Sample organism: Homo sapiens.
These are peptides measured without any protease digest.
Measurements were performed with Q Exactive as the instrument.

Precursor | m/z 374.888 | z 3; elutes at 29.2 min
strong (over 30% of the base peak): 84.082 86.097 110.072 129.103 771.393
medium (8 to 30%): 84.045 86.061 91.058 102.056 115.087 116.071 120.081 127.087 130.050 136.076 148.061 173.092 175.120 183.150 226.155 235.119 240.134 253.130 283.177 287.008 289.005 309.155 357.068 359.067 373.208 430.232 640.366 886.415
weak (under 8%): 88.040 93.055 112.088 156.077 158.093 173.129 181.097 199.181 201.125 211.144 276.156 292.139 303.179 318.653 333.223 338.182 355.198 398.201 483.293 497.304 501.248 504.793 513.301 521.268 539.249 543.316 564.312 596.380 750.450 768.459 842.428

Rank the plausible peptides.
PKEKPLGPKE
Confidence in the match: confident, 99%

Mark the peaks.
86.097 [imm(L/I)]; 84.082 [imm(K-NH3)]; 226.155 [b2]; 640.366 [y6]; 430.232 [y4]; 84.045 [imm(E-H2O)]; 148.061 [y1]; 102.056 [imm(E)]; 283.177 [int(GPK)]; 373.208 [y3]; 130.050 [y1-H2O]; 543.316 [y5]; 355.198 [b3]; 483.293 [b4]; 504.793 [y9-NH3^2+]; 768.459 [y7]; 750.450 [b7]; 276.156 [y2]; 513.301 [y9^2+]

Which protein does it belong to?
Enamelin (ENAM, Q9NRM1), residues 436 to 445.